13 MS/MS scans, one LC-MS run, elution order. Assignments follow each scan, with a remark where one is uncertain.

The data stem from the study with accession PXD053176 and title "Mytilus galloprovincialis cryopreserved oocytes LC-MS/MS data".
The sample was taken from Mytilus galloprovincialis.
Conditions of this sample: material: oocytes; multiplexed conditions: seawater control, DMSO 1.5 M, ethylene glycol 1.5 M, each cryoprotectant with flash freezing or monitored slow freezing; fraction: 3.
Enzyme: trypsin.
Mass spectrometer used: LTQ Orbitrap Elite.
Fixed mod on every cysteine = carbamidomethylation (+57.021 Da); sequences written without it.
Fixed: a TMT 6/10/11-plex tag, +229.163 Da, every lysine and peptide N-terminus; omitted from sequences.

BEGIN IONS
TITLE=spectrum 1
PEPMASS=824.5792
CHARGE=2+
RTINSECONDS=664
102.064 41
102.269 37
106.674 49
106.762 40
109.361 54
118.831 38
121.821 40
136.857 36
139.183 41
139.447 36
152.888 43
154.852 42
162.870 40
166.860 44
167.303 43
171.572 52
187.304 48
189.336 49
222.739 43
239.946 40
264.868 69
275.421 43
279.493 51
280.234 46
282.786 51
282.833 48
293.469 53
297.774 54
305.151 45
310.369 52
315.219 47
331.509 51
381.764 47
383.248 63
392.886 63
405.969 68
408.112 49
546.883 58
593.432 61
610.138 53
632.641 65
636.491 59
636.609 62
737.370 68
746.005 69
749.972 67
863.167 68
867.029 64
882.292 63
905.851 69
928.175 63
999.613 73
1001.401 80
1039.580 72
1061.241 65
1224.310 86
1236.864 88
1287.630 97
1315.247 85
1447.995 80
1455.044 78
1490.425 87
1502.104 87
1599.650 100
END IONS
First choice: unassigned

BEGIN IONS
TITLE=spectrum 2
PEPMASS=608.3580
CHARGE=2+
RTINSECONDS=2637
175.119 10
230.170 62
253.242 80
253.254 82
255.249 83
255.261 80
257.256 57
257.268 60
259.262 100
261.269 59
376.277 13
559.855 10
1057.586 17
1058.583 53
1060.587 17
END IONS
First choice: unidentified

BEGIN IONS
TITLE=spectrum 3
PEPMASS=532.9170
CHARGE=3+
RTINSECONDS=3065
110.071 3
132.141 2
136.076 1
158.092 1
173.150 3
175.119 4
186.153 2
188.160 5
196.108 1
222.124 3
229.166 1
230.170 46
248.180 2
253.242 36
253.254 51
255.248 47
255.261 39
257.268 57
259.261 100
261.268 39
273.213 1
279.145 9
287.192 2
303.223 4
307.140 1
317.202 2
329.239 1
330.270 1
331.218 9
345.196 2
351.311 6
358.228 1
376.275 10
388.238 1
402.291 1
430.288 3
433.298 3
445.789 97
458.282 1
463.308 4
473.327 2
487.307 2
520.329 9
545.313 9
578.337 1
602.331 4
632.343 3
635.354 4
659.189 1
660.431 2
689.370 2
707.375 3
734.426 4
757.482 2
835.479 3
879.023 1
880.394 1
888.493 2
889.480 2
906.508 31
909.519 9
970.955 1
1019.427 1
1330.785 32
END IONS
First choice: unassigned

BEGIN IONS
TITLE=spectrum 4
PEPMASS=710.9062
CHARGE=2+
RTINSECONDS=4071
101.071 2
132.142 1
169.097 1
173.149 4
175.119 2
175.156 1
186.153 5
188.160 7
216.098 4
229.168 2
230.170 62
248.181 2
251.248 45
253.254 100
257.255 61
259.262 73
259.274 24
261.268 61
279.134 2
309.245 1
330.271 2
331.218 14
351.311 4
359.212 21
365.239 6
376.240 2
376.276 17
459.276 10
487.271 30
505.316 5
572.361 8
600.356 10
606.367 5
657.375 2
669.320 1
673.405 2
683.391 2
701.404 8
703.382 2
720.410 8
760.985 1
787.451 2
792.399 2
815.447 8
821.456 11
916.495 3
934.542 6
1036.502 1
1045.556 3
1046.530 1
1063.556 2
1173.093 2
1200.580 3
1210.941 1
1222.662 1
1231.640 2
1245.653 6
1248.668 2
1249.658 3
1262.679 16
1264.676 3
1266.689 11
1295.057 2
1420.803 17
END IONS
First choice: EQLTNTEK, probability 98%
Interpreted peaks:
- 376.28: y1 +K
- 505.32: y2 +E
- 606.37: y3 +T
- 720.41: y4 +N
- 821.46: y5 +T
- 934.54: y6 +L
- 359.21: b1 +E
- 487.27: b2 +Q
- 600.36: b3 +L
- 701.40: b4 +T
- 815.45: b5 +N
- 916.50: b6 +T
- 703.38: y4-NH3
- 683.39: b4-H2O
- 331.22: a1
- 459.28: a2
- 572.36: a3
- 673.41: a4
- 787.45: a5
- 1420.80: precursor
- 101.07: imm Q
- 230.17: intact tag

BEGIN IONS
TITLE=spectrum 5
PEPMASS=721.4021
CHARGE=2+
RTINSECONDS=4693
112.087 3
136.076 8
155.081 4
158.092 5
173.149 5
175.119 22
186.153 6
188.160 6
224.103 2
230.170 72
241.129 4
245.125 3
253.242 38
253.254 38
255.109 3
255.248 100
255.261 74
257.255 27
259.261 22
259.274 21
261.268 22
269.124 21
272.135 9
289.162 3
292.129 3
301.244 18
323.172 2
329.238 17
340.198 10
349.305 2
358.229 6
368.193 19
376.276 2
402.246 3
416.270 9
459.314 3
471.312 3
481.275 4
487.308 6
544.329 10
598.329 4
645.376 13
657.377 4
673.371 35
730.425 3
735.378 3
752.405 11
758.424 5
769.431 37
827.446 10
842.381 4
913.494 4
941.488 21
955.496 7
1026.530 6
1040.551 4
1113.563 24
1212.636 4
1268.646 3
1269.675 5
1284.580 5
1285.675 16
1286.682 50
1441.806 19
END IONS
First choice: unknown

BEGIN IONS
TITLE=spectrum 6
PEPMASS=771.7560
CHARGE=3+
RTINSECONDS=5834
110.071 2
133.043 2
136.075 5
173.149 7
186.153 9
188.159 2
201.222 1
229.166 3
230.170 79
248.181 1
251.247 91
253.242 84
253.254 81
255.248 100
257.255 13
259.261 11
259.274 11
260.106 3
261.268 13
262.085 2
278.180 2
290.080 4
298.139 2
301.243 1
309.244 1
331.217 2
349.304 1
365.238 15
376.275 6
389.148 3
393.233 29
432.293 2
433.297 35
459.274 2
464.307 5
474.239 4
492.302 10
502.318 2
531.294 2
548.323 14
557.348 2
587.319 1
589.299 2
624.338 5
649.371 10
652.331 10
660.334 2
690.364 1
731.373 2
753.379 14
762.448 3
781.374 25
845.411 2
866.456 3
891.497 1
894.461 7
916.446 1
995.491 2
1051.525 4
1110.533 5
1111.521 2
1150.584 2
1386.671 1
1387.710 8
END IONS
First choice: TEEAANALESGDYKK, probability 75%
Interpreted peaks:
- 376.28: y1 +K
- 331.22: b1 +T
- 589.30: b3 +EE
- 660.33: b4 +A
- 731.37: b5 +A
- 845.41: b6 +N
- 916.45: b7 +A
- 136.08: imm Y
- 230.17: intact tag
Apparently also in the isolation window: VYCEITDGK/2 at m/z 771.92, with y2 433.30, b2 492.30, y3 548.32, y4 649.37, b3 652.33, y5 762.45, b4 781.37, y6 891.50, y7 1051.53, b7 1110.53

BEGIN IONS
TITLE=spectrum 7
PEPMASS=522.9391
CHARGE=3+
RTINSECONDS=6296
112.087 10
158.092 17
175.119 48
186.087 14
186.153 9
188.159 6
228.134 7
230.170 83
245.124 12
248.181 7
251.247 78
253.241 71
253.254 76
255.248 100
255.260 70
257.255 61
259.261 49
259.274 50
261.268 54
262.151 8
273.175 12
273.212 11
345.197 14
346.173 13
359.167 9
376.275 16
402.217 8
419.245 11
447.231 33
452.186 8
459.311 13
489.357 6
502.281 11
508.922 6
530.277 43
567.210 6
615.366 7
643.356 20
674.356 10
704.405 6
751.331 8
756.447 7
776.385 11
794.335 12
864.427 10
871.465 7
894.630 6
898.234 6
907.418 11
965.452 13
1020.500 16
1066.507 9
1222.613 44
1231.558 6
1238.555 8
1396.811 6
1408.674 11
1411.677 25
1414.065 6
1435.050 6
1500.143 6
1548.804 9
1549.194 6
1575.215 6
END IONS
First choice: DGLSTIQDFEGR, probability 35%
Interpreted peaks:
- 175.12: y1 +R
- 751.33: y6
- 864.43: y7 +I
- 965.45: y8 +T
- 1222.61: y11 +GLS
- 345.20: b1 +D
- 402.22: b2 +G
- 158.09: y1-NH3
- 112.09: imm R-NH3
- 230.17: intact tag

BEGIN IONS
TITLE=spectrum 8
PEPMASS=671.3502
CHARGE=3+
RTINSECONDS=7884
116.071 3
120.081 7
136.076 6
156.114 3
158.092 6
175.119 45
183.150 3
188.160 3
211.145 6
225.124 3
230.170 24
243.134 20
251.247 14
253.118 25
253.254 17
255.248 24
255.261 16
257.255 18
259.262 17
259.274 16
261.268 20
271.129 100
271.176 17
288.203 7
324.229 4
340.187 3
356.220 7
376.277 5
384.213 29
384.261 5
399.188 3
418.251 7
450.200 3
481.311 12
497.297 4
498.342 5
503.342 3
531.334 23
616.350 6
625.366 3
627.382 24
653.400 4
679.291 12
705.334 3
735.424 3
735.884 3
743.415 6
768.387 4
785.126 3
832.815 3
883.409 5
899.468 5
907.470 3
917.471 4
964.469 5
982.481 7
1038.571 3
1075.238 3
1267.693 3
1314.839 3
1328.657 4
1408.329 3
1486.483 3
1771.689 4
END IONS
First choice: TSLPDSSLVDTSIYER, probability 95%
Interpreted peaks:
- 175.12: y1 +R
- 768.39: y6
- 883.41: y7 +D
- 982.48: y8 +V
- 418.25: b2 +TS
- 531.33: b3 +L
- 743.42: b5 +PD
- 917.47: b7 +SS
- 158.09: y1-NH3
- 450.20: y3-NH3
- 964.47: y8-H2O
- 899.47: b7-H2O
- 503.34: a3
- 136.08: imm Y
- 230.17: intact tag

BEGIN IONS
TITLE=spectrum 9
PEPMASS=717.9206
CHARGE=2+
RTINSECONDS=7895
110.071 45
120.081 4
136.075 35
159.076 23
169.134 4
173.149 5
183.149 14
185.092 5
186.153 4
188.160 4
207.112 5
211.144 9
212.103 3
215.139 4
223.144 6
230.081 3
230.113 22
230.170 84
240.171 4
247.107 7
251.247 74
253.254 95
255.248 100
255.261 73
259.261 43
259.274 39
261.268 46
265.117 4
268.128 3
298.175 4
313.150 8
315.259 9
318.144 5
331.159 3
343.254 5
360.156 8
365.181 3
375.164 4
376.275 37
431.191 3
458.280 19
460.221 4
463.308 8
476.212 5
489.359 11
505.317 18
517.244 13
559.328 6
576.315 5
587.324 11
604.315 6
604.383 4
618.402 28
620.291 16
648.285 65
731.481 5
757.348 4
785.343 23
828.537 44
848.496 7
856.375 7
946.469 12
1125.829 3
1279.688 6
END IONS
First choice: IDEPFDIK, probability 65%
Interpreted peaks:
- 376.28: y1 +K
- 489.36: y2 +I
- 604.38: y3 +D
- 343.25: b1 +I
- 458.28: b2 +D
- 587.32: b3 +E
- 946.47: b6 +PFD
- 315.26: a1
- 559.33: a3
- 120.08: imm F
- 230.17: intact tag

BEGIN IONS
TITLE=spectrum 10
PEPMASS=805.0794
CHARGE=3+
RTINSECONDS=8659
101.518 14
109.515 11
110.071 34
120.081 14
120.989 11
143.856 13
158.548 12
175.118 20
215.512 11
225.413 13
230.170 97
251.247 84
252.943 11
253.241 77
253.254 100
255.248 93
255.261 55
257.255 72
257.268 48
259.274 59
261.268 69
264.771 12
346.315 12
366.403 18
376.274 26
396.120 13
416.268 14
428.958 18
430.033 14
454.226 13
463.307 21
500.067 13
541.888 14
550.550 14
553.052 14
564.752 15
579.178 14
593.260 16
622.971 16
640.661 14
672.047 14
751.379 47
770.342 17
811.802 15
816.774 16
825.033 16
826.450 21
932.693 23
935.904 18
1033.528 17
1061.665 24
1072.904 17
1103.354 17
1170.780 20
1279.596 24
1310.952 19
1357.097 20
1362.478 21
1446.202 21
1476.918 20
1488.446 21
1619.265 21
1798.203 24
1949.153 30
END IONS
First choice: none found

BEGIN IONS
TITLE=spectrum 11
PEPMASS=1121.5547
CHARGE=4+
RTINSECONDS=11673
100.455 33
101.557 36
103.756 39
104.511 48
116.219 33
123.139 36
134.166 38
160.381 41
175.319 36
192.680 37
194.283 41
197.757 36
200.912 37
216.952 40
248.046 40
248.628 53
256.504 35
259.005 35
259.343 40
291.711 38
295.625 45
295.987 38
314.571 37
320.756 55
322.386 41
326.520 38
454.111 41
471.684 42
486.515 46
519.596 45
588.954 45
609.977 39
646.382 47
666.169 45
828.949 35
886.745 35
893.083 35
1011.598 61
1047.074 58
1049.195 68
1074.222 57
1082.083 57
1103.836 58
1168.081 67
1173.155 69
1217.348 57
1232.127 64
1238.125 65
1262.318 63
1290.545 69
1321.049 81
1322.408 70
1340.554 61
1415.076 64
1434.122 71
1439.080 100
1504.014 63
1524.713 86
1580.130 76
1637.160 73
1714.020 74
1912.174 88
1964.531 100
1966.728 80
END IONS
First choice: unassigned

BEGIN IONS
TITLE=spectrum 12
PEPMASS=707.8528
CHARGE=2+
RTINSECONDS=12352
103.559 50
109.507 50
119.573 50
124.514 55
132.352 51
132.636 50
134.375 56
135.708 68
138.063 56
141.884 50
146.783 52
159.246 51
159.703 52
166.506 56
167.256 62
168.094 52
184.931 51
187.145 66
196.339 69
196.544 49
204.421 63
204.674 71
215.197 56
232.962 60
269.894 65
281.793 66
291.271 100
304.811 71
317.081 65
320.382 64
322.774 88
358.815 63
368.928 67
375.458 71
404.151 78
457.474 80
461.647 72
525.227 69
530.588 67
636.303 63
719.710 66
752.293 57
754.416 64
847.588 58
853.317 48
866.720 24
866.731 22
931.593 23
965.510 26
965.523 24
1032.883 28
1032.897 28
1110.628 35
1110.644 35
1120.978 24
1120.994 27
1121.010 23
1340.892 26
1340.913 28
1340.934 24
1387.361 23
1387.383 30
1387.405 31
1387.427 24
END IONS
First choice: none found

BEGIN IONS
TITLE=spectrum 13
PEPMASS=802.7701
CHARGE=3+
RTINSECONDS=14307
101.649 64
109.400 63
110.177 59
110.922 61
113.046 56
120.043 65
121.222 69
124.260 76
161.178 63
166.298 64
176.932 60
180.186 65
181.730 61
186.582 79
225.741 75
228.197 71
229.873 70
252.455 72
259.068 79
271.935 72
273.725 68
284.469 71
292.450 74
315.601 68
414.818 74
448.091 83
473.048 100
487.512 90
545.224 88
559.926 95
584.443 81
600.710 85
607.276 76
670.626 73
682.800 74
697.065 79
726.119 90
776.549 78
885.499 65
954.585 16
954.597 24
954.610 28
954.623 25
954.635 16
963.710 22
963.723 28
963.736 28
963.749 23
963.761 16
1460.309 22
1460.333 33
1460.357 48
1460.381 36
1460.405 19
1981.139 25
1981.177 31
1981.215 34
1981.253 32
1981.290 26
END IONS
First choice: unidentified